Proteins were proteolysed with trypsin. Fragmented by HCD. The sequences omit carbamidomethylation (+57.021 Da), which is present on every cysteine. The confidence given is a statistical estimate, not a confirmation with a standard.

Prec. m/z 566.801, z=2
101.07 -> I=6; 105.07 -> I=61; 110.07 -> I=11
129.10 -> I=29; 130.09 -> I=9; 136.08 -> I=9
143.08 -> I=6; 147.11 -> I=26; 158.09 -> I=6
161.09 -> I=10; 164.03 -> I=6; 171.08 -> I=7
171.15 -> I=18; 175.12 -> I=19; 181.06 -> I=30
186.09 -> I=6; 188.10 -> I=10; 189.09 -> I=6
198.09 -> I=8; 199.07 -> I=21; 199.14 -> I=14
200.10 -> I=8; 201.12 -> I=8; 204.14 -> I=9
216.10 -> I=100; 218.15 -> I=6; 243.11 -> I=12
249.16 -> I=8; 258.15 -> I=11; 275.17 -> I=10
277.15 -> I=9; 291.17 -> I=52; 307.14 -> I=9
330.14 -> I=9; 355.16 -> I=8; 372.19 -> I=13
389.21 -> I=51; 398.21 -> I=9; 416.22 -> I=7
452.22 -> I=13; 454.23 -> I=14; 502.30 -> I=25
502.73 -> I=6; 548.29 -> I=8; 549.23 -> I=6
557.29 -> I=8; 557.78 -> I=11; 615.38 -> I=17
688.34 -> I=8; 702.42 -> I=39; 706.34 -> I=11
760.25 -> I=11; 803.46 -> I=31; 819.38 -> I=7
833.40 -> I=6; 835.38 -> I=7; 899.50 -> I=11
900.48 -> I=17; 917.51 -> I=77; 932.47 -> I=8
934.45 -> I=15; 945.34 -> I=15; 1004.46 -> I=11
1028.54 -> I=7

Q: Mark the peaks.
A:
* 101.07 = imm. Q
* 129.10 = y1-H2O
* 130.09 = y1-NH3
* 147.11 = y1
* 161.09 = int(TS-CO)
* 171.08 = int(TS-H2O)
* 188.10 = a2
* 189.09 = int(TS)
* 198.09 = b2-H2O
* 199.07 = b2-NH3
* 201.12 = int(SL)
* 216.10 = b2
* 243.11 = int(QN)
* 258.15 = y2-NH3
* 275.17 = y2
* 330.14 = b3
* 372.19 = y3-NH3
* 389.21 = y3
* 416.22 = int(NTSL)
* 502.30 = y4
* 615.38 = y5
* 702.42 = y6
* 803.46 = y7
* 899.50 = y8-H2O
* 900.48 = y8-NH3
* 917.51 = y8
* 1028.54 = y9-NH3

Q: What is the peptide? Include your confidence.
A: {"SQNTSLINQK": "secure, 99%"}

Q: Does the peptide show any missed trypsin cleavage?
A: Count: 0.